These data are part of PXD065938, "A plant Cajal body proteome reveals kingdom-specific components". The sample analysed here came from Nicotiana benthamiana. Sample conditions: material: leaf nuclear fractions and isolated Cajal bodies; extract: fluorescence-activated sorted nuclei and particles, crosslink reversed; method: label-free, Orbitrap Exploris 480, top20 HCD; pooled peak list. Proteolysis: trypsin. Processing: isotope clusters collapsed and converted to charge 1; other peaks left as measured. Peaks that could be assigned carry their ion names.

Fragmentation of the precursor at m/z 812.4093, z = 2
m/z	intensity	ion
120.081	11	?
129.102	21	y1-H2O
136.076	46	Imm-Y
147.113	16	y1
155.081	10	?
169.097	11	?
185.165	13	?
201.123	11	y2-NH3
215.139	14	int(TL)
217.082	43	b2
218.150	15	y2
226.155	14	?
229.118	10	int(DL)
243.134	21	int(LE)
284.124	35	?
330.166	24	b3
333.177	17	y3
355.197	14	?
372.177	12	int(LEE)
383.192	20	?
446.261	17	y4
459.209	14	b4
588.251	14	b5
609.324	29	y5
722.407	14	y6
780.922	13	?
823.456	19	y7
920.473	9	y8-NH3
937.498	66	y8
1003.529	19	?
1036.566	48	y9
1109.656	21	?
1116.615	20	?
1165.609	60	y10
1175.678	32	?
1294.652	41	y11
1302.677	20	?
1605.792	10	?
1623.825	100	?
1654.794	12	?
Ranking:
1. TDLEEVNTLYLDAK (confidence 99%)
Modified residues: none
Theoretical neutral mass: 1622.8039 Da
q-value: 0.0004
Observed mass: 1622.804 Da